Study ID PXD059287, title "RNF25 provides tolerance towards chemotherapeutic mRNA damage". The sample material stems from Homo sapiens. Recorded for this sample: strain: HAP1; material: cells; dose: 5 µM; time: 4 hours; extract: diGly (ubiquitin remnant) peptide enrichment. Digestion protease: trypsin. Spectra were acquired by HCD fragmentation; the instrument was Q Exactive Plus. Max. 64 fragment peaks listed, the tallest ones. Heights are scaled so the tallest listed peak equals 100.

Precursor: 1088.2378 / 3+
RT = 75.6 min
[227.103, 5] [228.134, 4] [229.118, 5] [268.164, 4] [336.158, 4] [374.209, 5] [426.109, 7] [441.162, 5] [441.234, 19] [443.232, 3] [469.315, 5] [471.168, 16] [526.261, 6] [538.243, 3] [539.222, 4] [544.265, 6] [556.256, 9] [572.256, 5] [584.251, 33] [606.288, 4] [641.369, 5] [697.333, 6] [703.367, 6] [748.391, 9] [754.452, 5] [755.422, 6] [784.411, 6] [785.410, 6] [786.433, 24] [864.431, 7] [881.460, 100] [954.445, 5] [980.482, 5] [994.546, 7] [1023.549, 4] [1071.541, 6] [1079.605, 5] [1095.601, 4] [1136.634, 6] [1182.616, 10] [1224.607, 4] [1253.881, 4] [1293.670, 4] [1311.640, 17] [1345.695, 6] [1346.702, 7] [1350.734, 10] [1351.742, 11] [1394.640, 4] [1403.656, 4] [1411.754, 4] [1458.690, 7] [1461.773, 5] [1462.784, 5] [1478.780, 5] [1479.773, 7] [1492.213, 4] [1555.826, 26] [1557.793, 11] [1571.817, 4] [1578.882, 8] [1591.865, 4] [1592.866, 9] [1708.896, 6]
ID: EVDDLGPEVGDIK[GG]IIPLYSTLPPQQQQR - good, 90%
Modified residues: a diglycine remnant of ubiquitin on K13 | Theoretical neutral mass: 3261.6881 Da | Error: +1.1 ppm | Bonds covered: 10 of 27 | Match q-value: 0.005 | Taxon: Homo sapiens
Peak identities: 229.118 (b2), 268.164 (int(LGP)), 374.209 (int(PLY)), 441.162 (b4-H2O), 441.234 (y7²⁺), 469.315 (int(IK[GG]I)), 544.265 (a5), 572.256 (b5), 784.411 (y6), 864.431 (y7-NH3), 881.460 (y7), 954.445 (b9), 994.546 (y8), 1095.601 (y9), 1182.616 (y10), 1345.695 (y11), 1346.702 (y11 iso1), 1555.826 (y13)